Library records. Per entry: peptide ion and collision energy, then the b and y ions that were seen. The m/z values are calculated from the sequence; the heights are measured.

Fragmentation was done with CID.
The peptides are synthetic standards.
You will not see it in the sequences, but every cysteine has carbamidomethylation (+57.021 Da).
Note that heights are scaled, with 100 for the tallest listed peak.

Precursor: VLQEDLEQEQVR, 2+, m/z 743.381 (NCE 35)
213.160 -- 2 [b2+];
274.187 -- 12 [y2+];
341.218 -- 10 [b3+];
402.246 -- 29 [y3+];
451.241 -- 2 [y7++];
470.261 -- 18 [b4+];
508.754 -- 2 [y8++];
531.289 -- 65 [y4+];
573.275 -- 5 [y9++];
585.288 -- 23 [b5+];
637.305 -- 100 [y10++];
659.347 -- 60 [y5+];
693.847 -- 23 [y11++];
698.372 -- 89 [b6+];
788.390 -- 78 [y6+];
827.415 -- 39 [b7+];
901.474 -- 32 [y7+];
955.473 -- 33 [b8+];
1016.501 -- 55 [y8+];
1084.516 -- 31 [b9+];
1145.543 -- 52 [y9+];
1212.574 -- 25 [b10+];
1273.602 -- 13 [y10+];
1311.643 -- 47 [b11+]

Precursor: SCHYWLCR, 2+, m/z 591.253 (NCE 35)
175.119 -- 2 [y1+];
248.070 -- 3 [b2+];
335.150 -- 7 [y2+];
367.639 -- 4 [b5++];
385.129 -- 13 [b3+];
399.192 -- 1 [y5++];
448.234 -- 18 [y3+];
467.721 -- 100 [y6++];
504.197 -- 5 [b7++];
547.737 -- 9 [y7++];
548.192 -- 22 [b4+];
634.313 -- 51 [y4+];
734.271 -- 8 [b5+];
797.376 -- 55 [y5+];
847.356 -- 7 [b6+];
934.435 -- 27 [y6+];
1007.386 -- 4 [b7+]

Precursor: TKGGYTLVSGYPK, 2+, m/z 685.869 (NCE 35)
230.150 -- 8 [b2+];
244.166 -- 10 [y2+];
344.193 -- 1 [b4+];
407.229 -- 2 [y3+];
454.248 -- 3 [b9++];
464.250 -- 5 [y4+];
507.256 -- 8 [b5+];
514.277 -- 1 [y9++];
551.282 -- 15 [y5+];
564.290 -- 8 [b11++];
571.298 -- 2 [y11++];
608.304 -- 4 [b6+];
612.817 -- 5 [b12++];
635.346 -- 20 [y12++];
650.351 -- 21 [y6+];
721.388 -- 6 [b7+];
763.435 -- 9 [y7+];
820.456 -- 9 [b8+];
864.483 -- 23 [y8+];
907.488 -- 4 [b9+];
964.510 -- 3 [b10+];
1027.546 -- 8 [y9+];
1084.567 -- 11 [y10+];
1127.573 -- 23 [b11+];
1141.589 -- 100 [y11+];
1224.626 -- 2 [b12+]

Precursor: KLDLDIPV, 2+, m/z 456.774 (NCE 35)
215.139 -- 65 [y2+];
328.223 -- 5 [y3+];
357.213 -- 2 [b3+];
398.234 -- 32 [b7++];
470.297 -- 2 [b4+];
585.324 -- 5 [b5+];
698.408 -- 100 [b6+]

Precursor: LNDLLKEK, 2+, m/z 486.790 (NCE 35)
147.113 -- 7 [y1+];
228.134 -- 28 [b2+];
259.171 -- 2 [y4++];
276.155 -- 13 [y2+];
315.713 -- 3 [y5++];
343.161 -- 41 [b3+];
373.226 -- 13 [y6++];
404.250 -- 35 [y3+];
413.737 -- 5 [b7++];
430.248 -- 63 [y7++];
456.245 -- 21 [b4+];
517.334 -- 41 [y4+];
569.329 -- 11 [b5+];
630.419 -- 41 [y5+];
697.424 -- 4 [b6+];
745.445 -- 100 [y6+];
826.467 -- 25 [b7+];
859.488 -- 29 [y7+]

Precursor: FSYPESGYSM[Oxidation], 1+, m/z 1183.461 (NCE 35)
560.202 -- 9 [y5+];
624.266 -- 2 [b5+];
711.298 -- 2 [b6+];
768.320 -- 14 [b7+];
786.297 -- 100 [y7+];
931.383 -- 19 [b8+];
949.361 -- 37 [y8+];
1018.415 -- 9 [b9+]

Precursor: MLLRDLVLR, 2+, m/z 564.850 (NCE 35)
175.119 -- 21 [y1+];
245.132 -- 11 [b2+];
288.203 -- 8 [y2+];
358.216 -- 5 [b3+];
371.718 -- 1 [b6++];
386.245 -- 2 [y6++];
387.271 -- 8 [y3+];
442.787 -- 9 [y7++];
499.329 -- 6 [y8++];
500.355 -- 100 [y4+];
514.317 -- 13 [b4+];
615.382 -- 36 [y5+];
629.344 -- 90 [b5+];
742.428 -- 12 [b6+];
841.496 -- 55 [b7+];
884.568 -- 1 [y7+];
954.581 -- 66 [b8+]

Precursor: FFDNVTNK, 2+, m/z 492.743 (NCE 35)
261.156 -- 4 [y2+];
295.144 -- 20 [b2+];
345.674 -- 2 [y6++];
362.203 -- 16 [y3+];
410.171 -- 7 [b3+];
461.272 -- 5 [y4+];
524.214 -- 2 [b4+];
575.315 -- 10 [y5+];
623.282 -- 8 [b5+];
690.342 -- 100 [y6+];
724.330 -- 2 [b6+];
837.410 -- 11 [y7+];
838.373 -- 6 [b7+]

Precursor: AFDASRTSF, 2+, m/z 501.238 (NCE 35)
166.086 -- 15 [y1+];
219.113 -- 34 [b2+];
253.118 -- 10 [y2+];
334.140 -- 28 [b3+];
334.672 -- 4 [y6++];
354.166 -- 6 [y3+];
392.185 -- 5 [y7++];
405.177 -- 20 [b4+];
418.698 -- 25 [b8++];
465.719 -- 8 [y8++];
492.209 -- 43 [b5+];
510.267 -- 11 [y4+];
597.299 -- 34 [y5+];
648.310 -- 9 [b6+];
668.336 -- 32 [y6+];
749.358 -- 13 [b7+];
783.363 -- 100 [y7+];
836.390 -- 37 [b8+]

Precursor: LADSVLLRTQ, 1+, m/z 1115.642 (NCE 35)
517.309 -- 1 [y4+];
599.340 -- 1 [b6+];
712.424 -- 1 [b7+];
729.462 -- 2 [y6+];
816.494 -- 100 [y7+];
868.525 -- 10 [b8+];
931.521 -- 6 [y8+];
969.573 -- 13 [b9+]

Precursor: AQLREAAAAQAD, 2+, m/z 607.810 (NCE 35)
200.103 -- 5 [b2+];
205.082 -- 3 [y2+];
313.187 -- 2 [b3+];
333.140 -- 12 [y3+];
404.178 -- 13 [y4+];
406.225 -- 6 [b8++];
441.743 -- 20 [b9++];
469.288 -- 3 [b4+];
475.215 -- 9 [y5+];
505.773 -- 76 [b10++];
508.262 -- 1 [y10++];
541.291 -- 100 [b11++];
546.252 -- 8 [y6+];
572.291 -- 2 [y11++];
598.331 -- 8 [b5+];
669.368 -- 10 [b6+];
740.405 -- 19 [b7+];
811.442 -- 42 [b8+];
882.479 -- 43 [b9+];
902.433 -- 1 [y9+];
1010.538 -- 10 [b10+];
1015.517 -- 2 [y10+]

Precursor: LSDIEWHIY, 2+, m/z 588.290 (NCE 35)
182.081 -- 6 [y1+];
201.123 -- 20 [b2+];
295.165 -- 12 [y2+];
316.150 -- 36 [b3+];
429.234 -- 22 [b4+];
430.719 -- 4 [y6++];
432.224 -- 40 [y3+];
441.211 -- 5 [b7++];
488.232 -- 3 [y7++];
497.753 -- 25 [b8++];
531.748 -- 5 [y8++];
558.277 -- 30 [b5+];
618.303 -- 69 [y4+];
744.356 -- 17 [b6+];
747.346 -- 100 [y5+];
860.430 -- 28 [y6+];
881.415 -- 24 [b7+];
975.457 -- 71 [y7+];
994.499 -- 19 [b8+];
1062.489 -- 21 [y8+]

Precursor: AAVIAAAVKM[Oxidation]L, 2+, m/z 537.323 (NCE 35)
242.150 -- 6 [b3+];
279.137 -- 24 [y2+];
355.234 -- 7 [b4+];
398.258 -- 11 [b9++];
407.232 -- 25 [y3+];
416.752 -- 2 [y8++];
426.271 -- 13 [b5+];
466.286 -- 4 [y9++];
471.776 -- 100 [b10++];
497.308 -- 14 [b6+];
506.301 -- 20 [y4+];
568.345 -- 18 [b7+];
577.338 -- 16 [y5+];
648.375 -- 22 [y6+];
667.414 -- 46 [b8+];
719.412 -- 20 [y7+];
795.509 -- 23 [b9+];
832.496 -- 8 [y8+];
931.565 -- 2 [y9+];
942.544 -- 29 [b10+]